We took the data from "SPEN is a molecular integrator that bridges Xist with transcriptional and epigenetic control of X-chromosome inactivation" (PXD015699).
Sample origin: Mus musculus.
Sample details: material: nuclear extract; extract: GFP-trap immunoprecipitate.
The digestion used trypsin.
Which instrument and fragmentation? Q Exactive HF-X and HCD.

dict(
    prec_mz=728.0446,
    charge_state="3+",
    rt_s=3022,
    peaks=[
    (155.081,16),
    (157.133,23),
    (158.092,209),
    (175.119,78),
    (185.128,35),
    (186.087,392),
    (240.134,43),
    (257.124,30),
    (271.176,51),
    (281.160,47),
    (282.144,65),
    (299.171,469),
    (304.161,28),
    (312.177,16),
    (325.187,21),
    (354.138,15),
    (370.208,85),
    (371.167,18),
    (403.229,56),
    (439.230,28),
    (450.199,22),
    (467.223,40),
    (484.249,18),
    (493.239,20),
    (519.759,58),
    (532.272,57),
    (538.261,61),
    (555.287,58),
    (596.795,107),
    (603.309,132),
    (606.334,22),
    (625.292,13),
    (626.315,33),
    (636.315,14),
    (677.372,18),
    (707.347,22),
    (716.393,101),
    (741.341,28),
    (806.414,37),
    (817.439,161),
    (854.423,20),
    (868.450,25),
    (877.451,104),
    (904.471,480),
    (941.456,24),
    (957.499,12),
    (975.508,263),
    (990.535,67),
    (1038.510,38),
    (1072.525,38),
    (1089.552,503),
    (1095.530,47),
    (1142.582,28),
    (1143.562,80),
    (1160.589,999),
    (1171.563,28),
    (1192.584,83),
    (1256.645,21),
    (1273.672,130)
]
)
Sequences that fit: {"AVAVHQAEALPGPSLDQWHR": "99%"}
PTMs: none; Elemental formula: C97H148N30O28; Monoisotopic mass: 2181.1079 Da; Mass error: +1.8 ppm; Explained intensity: 18%; Cleavages seen: 13 of 19; Source protein: ADP-ribosylation factor-like protein 6-interacting protein 4 (Arl6ip4, Q9JM93); Species: Mus musculus; Precursor neutral mass: 2181.112 Da; Order taken from the database: A1-Q6, Q17-W18
Interpreted peaks:
175.119: y1
312.177: y2
626.315: y4
741.341: y5
854.423: y6
941.456: y7
1038.510: y8
519.759: y8++
1095.530: y9
1192.584: y10
596.795: y10++
606.334: b6
677.372: b7
806.414: b8
877.451: b9
439.230: b9++
990.535: b10
158.092: y1-NH3